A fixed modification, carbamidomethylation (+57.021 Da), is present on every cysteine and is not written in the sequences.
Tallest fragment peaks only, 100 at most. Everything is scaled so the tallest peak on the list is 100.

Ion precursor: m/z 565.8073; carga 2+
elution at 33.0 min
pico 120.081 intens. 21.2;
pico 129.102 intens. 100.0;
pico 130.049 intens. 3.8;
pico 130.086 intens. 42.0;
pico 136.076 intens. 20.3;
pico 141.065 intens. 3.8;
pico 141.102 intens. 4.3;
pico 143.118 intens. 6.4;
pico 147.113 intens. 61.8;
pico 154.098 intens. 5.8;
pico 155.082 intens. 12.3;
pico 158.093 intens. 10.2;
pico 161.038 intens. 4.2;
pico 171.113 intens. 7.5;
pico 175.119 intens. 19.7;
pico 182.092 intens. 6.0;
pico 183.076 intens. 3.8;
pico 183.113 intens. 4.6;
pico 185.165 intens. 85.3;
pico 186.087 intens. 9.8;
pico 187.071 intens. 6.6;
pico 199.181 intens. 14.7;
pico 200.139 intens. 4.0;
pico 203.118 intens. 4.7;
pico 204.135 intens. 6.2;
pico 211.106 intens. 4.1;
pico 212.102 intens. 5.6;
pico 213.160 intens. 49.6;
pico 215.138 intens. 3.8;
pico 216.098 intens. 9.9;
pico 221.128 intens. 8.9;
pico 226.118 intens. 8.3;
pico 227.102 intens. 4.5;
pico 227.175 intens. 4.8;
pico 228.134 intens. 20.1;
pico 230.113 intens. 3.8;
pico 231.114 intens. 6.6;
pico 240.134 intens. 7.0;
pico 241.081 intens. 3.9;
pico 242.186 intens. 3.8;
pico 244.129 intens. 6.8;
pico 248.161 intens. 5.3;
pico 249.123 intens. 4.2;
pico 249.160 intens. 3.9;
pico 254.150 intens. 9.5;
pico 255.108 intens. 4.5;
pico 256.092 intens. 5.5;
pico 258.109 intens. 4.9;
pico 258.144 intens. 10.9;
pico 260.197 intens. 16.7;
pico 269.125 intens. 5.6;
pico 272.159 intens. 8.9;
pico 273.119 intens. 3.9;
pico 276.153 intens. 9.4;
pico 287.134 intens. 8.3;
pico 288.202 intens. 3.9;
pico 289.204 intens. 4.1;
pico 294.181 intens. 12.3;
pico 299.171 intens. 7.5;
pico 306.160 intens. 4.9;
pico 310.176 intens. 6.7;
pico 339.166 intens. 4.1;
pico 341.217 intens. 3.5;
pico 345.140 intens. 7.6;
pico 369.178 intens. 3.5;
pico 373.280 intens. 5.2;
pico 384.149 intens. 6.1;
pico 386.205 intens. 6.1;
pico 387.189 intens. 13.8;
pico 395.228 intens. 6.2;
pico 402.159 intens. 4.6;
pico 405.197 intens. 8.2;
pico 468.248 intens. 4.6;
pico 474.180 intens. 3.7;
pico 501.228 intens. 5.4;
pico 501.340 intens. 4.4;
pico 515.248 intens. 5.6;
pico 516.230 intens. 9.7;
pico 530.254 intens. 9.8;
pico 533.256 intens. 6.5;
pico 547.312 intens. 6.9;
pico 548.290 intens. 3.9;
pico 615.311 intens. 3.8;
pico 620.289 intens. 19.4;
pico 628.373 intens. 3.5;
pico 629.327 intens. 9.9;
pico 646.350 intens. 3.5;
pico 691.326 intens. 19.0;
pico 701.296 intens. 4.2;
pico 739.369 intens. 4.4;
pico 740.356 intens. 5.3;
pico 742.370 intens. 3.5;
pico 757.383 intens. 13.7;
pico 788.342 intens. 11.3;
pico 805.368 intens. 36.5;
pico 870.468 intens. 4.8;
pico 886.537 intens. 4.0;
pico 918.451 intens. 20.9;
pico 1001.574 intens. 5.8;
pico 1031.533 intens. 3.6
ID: VLINASQEEK
Estimated probability: 0.99
Modifications: none
Monoisotopic mass: 1129.5979 Da
Precursor mass error: +1.9 ppm
Bond coverage: 9 of 9
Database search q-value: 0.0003
Source protein: DUF4097 domain-containing protein (TDE_1859, Q73LK3)
Species: Treponema denticola
Order not fixed by the main ion series: none
Fragment ions:
147.113	y1
276.153	y2
405.197	y3
533.256	y4
620.289	y5
691.326	y6
805.368	y7
918.451	y8
1031.533	y9
213.160	b2
129.102	y1-H2O
130.086	y1-NH3
258.144	y2-H2O
387.189	y3-H2O
515.248	y4-H2O
516.230	y4-NH3
788.342	y7-NH3
185.165	a2
255.108	internal NAS-H2O
269.125	internal ASQ-H2O
273.119	internal NAS
287.134	internal ASQ
299.171	internal INA
341.217	internal LIN
345.140	internal SQE
386.205	internal INAS
474.180	internal SQEE
Probably mixed in: KDGTQVQILK [z=2] - b2 244.129, y2 260.197, y3 373.280, y4 501.340, b5 530.254, b6 629.327, b7 757.383, b8 870.468, y8 886.537

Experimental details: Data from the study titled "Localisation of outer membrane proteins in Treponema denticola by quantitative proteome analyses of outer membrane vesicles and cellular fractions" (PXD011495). Sample: Treponema denticola ATCC 35405. Sample conditions: strain: ATCC 35405. Digestion: trypsin. Mass spectrometer: Q Exactive.